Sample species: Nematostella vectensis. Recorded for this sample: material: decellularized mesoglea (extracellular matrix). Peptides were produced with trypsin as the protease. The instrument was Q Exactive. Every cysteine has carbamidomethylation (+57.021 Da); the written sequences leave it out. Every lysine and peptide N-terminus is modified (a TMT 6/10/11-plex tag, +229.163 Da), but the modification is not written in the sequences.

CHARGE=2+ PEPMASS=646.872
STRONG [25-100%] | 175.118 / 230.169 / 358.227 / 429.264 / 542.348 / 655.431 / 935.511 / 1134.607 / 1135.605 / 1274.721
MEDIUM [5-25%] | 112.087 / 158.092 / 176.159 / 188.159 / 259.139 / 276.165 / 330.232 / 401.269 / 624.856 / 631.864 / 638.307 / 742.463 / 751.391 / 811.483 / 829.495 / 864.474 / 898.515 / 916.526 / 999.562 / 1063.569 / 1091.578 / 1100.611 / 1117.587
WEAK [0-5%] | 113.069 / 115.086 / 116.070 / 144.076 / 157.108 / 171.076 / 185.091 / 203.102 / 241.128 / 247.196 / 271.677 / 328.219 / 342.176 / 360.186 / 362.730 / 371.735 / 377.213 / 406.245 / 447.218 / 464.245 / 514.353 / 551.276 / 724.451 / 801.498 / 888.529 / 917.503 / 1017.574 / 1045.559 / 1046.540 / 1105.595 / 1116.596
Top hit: QALLSSSTTR
How sure: high
Alternatives: none in contention
PTMs: only the fixed ones
Monoisotopic mass: 1291.7299 Da
Bonds covered: 9 of 9
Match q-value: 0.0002
Protein: CUB domain-containing protein (NEMVEDRAFT_v1g232647, A7S3L6)
Taxon: Nematostella vectensis
Residues the ladder does not order: none
Fragment ions: 112.087 Imm-R-NH3, 157.108 y1-H2O, 158.092 y1-NH3, 175.118 y1, 185.091 internal TT-H2O, 203.102 internal TT, 230.169 tag ion, 259.139 y2-NH3, 276.165 y2, 330.232 a1, 358.227 b1, 360.186 y3-NH3, 377.213 y3, 401.269 a2, 429.264 b2, 447.218 y4-NH3, 464.245 y4, 514.353 a3, 542.348 b3, 551.276 y5, 638.307 y6, 655.431 b4, 724.451 b5-H2O, 742.463 b5, 751.391 y7, 801.498 a6, 811.483 b6-H2O, 829.495 b6, 864.474 y8, 888.529 a7, 898.515 b7-H2O, 916.526 b7, 917.503 y9-H2O, 935.511 y9, 999.562 b8-H2O, 1017.574 b8, 1100.611 b9-H2O